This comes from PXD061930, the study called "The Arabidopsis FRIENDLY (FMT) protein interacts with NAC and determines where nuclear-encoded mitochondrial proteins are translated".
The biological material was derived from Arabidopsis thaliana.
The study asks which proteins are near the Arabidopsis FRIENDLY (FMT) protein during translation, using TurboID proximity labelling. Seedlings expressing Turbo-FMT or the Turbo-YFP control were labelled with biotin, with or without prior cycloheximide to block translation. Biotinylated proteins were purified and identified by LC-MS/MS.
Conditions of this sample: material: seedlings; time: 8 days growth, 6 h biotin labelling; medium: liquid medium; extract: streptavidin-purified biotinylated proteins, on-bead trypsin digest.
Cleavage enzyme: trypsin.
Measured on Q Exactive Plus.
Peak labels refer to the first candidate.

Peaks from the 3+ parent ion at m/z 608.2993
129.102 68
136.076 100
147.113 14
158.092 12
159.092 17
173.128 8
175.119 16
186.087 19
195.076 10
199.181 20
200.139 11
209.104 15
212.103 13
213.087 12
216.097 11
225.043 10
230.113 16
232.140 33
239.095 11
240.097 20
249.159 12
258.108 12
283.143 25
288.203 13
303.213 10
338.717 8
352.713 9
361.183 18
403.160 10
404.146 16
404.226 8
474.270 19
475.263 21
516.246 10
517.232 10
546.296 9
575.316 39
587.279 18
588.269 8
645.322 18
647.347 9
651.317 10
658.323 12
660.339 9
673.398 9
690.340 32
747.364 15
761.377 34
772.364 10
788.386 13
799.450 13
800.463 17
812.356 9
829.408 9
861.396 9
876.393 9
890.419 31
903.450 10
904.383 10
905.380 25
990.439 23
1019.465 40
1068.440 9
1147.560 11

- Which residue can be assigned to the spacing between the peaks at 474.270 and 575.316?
  Gap 101.046: threonine (T), residue mass 101.048.

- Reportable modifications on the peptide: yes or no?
  No.

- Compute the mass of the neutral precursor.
  1821.876 Da, from (m/z − 1.00728) × 3.

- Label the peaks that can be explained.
  immonium Y: 136.076
y1-17: 158.092
y1: 175.119
int. AK: 200.139
a2: 230.113
y2: 232.140
b2-18: 240.097
b2: 258.108
y3: 361.183
b3-18: 403.160
b3-17: 404.146
y4: 474.270
b4-18: 516.246
b4-17: 517.232
y5: 575.316
b5-18: 587.279
b5-17: 588.269
y12^2: 645.322
b6-18: 658.323
y6: 690.340
y7: 761.377
y8: 890.419
y9: 1019.465
y10: 1147.560

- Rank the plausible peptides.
  QEYLAAKEEADTLEGR (99%)

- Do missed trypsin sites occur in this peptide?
  Yes; the enzyme missed 1, after K7.

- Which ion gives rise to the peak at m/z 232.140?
  For m/z 232.140, the assignment is y2: the last 2 residues (GR), charge 1+.

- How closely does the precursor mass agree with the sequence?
  The computed m/z is 608.2988; the error is therefore +0.9 ppm.